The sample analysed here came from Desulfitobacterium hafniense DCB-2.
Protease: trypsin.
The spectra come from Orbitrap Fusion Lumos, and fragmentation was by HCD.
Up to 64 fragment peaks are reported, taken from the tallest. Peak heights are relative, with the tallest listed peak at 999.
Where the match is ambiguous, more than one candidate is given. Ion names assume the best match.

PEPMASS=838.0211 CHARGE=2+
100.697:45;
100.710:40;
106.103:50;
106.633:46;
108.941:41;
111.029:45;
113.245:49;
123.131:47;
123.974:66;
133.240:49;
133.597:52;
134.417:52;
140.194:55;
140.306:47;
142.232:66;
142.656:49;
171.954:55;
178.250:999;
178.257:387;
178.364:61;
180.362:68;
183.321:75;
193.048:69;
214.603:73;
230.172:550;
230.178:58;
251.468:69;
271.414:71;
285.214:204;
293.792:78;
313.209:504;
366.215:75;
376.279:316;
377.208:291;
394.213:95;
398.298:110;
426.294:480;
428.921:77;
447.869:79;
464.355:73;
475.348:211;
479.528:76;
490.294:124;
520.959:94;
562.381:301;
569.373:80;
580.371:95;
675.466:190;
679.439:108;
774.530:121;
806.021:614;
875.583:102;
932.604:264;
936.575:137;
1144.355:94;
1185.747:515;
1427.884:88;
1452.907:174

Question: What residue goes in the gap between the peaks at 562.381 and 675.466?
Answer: Between the peaks lies a gap of 113.085, matching leucine or isoleucine (L/I), for which the residue mass is 113.084.

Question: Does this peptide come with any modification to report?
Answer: Yes, as follows: a TMT 6/10/11-plex tag on the N-terminus, oxidation on M1 and a TMT 6/10/11-plex tag on K12.

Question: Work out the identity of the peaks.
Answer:
y1 +K[TMT6plex]	376.28
y2 +V	475.35
y3 +S	562.38
y4 +I	675.47
y5 +V	774.53
y6 +T	875.58
y7 +G	932.60
y10 +PGV	1185.75
b1 +[TMT6plex]-M[Oxidation]	377.21
b2 +L	490.29
b2-CH4SO	426.29
b4-CH4SO	580.37
b5-CH4SO	679.44
b8-CH4SO	936.58
precursor-CH4SO^2	806.02
tag ion	230.17

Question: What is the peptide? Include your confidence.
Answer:
- [TMT6plex]-M[Oxidation]LPGVGTVISVK[TMT6plex] (99%)